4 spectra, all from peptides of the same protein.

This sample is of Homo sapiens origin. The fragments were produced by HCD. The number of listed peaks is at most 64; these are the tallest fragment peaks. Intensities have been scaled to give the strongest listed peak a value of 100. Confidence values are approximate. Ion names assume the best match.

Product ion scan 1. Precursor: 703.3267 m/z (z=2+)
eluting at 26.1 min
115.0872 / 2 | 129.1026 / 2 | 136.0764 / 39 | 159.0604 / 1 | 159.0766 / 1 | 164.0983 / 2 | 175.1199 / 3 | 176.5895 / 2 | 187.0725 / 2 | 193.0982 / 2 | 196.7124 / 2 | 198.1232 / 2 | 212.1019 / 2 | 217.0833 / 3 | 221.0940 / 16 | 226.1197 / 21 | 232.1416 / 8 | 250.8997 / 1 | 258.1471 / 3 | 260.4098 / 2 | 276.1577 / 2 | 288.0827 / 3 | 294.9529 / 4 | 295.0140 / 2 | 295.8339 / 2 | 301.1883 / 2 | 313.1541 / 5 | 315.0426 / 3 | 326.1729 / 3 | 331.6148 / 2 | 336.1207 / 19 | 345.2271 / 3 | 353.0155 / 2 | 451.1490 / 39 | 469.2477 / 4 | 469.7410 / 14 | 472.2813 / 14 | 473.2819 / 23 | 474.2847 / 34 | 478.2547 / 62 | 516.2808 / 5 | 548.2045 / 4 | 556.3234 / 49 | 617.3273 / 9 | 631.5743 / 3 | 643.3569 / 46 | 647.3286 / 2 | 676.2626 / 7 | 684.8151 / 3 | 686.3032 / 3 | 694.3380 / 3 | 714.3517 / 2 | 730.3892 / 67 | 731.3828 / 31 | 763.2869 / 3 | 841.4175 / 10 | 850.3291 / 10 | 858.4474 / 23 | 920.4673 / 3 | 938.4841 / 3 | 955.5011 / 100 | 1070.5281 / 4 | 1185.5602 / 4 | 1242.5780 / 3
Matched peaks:
| m/z | ion |
|---|---|
| 175.12 | y1 +R |
| 232.14 | y2 +G |
| 345.23 | y3 +L |
| 556.32 | y5 +PN |
| 643.36 | y6 +S |
| 730.39 | y7 +S |
| 858.45 | y8 +Q |
| 955.50 | y9 +P |
| 478.25 | y9^2+ |
| 1070.53 | y10 +D |
| 1185.56 | y11 +D |
| 1242.58 | y12 +G |
| 221.09 | b2 +YG |
| 336.12 | b3 +D |
| 451.15 | b4 +D |
| 548.20 | b5 +P |
| 676.26 | b6 +Q |
| 763.29 | b7 +S |
| 850.33 | b8 +S |
| 841.42 | y8-NH3 |
| 938.48 | y9-NH3 |
| 469.25 | y9-H2O^2+ |
| 469.74 | y9-NH3^2+ |
| 193.10 | a2 |
| 198.12 | int(PQ-CO) |
| 226.12 | int(PQ) |
| 288.08 | int(GDD) |
| 313.15 | int(PQS) |
| 136.08 | Y immonium |
Candidates: {"YGDDPQSSPNLGR": 0.99}

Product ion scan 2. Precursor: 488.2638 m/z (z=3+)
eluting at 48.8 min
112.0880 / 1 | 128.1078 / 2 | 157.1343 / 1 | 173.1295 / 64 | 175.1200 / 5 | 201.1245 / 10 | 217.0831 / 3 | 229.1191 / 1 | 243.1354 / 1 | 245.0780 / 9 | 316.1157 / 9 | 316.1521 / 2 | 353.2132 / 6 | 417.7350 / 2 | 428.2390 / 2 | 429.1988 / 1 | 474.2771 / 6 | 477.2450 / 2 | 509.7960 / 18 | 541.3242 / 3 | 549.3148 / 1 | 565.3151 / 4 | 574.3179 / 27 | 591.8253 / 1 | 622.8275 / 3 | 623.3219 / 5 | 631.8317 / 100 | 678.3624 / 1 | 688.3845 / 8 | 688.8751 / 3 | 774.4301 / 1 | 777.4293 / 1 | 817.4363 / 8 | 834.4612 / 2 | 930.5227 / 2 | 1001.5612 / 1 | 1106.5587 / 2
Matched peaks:
| m/z | ion |
|---|---|
| 175.12 | y1 +R |
| 353.21 | y5^2+ |
| 834.46 | y6 +E |
| 417.74 | y6^2+ |
| 474.28 | y7^2+ +I |
| 509.80 | y8^2+ +A |
| 574.32 | y9^2+ +E |
| 631.83 | y10^2+ +D |
| 201.12 | b2 +SL |
| 316.15 | b3 +D |
| 428.24 | y3-NH3 |
| 541.32 | y4-NH3 |
| 817.44 | y6-NH3 |
| 930.52 | y7-NH3 |
| 1001.56 | y8-NH3 |
| 565.32 | y9-H2O^2+ |
| 622.83 | y10-H2O^2+ |
| 623.32 | y10-NH3^2+ |
| 173.13 | a2 |
| 217.08 | int(DE-CO) |
| 229.12 | int(LD) |
| 243.14 | int(IE) |
| 245.08 | int(DE) |
| 316.12 | int(DEA) |
| 429.20 | int(LDEA) |
| 112.09 | R-NH3 immonium |
Candidates: {"SLDEAIEFINRR": 0.99}

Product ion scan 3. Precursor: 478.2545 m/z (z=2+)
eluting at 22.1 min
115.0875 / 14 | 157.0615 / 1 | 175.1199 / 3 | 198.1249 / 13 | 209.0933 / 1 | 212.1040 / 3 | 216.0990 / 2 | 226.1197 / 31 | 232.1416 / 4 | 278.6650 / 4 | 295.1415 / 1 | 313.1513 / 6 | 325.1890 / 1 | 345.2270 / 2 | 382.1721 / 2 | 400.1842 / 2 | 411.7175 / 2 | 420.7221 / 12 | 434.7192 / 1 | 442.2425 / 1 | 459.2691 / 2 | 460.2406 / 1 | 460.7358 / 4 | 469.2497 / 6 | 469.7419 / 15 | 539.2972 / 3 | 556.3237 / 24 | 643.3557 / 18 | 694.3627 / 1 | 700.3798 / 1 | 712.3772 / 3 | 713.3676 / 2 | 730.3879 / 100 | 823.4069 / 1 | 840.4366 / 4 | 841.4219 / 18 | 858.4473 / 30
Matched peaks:
| m/z | ion |
|---|---|
| 175.12 | y1 +R |
| 232.14 | y2 +G |
| 345.23 | y3 +L |
| 459.27 | y4 +N |
| 556.32 | y5 +P |
| 278.67 | y5^2+ |
| 643.36 | y6 +S |
| 730.39 | y7 +S |
| 858.45 | y8 +Q |
| 226.12 | b2 +PQ |
| 313.15 | b3 +S |
| 400.18 | b4 +S |
| 442.24 | y4-NH3 |
| 539.30 | y5-NH3 |
| 712.38 | y7-H2O |
| 713.37 | y7-NH3 |
| 840.44 | y8-H2O |
| 841.42 | y8-NH3 |
| 420.72 | y8-H2O^2+ |
| 209.09 | b2-NH3 |
| 295.14 | b3-H2O |
| 382.17 | b4-H2O |
| 198.12 | a2 |
| 469.25 | p-H2O^2+ |
| 469.74 | p-NH3^2+ |
| 212.10 | int(PN) |
| 216.10 | int(QS) |
| 325.19 | int(PNL) |
Candidates: {"PQSSPNLGR": 0.99}

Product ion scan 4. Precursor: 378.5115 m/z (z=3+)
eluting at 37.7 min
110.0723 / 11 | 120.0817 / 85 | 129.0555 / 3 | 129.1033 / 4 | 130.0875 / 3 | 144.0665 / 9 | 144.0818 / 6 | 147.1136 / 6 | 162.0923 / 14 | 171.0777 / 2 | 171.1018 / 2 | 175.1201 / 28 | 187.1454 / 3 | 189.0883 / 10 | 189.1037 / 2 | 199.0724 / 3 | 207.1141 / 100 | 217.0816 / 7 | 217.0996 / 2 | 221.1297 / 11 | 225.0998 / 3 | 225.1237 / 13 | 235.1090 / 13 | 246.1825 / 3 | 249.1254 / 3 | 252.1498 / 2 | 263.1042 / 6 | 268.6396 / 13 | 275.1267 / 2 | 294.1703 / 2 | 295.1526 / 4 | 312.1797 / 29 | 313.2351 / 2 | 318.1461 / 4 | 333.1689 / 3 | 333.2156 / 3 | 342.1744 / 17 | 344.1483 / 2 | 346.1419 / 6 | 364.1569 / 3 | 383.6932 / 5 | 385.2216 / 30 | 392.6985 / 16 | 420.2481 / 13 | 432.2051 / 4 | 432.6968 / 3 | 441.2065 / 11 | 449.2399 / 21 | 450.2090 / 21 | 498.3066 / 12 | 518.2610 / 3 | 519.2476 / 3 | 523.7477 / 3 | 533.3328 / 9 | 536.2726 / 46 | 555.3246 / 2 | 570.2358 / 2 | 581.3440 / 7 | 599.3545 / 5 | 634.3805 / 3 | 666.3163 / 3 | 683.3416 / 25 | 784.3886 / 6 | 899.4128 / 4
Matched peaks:
| m/z | ion |
|---|---|
| 175.12 | y1 +R |
| 312.18 | y2 +H |
| 449.24 | y3 +H |
| 225.12 | y3^2+ |
| 536.27 | y4 +S |
| 268.64 | y4^2+ |
| 683.34 | y5 +F |
| 342.17 | y5^2+ |
| 784.39 | y6 +T |
| 392.70 | y6^2+ |
| 899.41 | y7 +D |
| 450.21 | y7^2+ |
| 523.75 | y8^2+ +F |
| 235.11 | b2 +SF |
| 294.17 | y2-H2O |
| 295.15 | y2-NH3 |
| 518.26 | y4-H2O |
| 519.25 | y4-NH3 |
| 666.32 | y5-NH3 |
| 333.17 | y5-H2O^2+ |
| 383.69 | y6-H2O^2+ |
| 441.21 | y7-H2O^2+ |
| 217.10 | b2-H2O |
| 207.11 | a2 |
| 189.09 | int(DT-CO) |
| 199.07 | int(DT-H2O) |
| 217.08 | int(DT) |
| 221.13 | int(TF-CO) |
| 225.10 | int(SH) |
| 249.13 | int(TF) |
| 263.10 | int(FD) |
| 275.13 | int(HH) |
| 110.07 | H immonium |
| 120.08 | F immonium |
Candidates: {"SFDTFSHHR": 0.99}

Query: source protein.
Aldehyde dehydrogenase family 3 member B1 (ALDH3B1, P43353).

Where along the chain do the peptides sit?
YGDDPQSSPNLGR (272-284), PQSSPNLGR (276-284), SLDEAIEFINRR (347-358), SFDTFSHHR (418-426).

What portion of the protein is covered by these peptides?
7% of the sequence (34 out of 468 residues).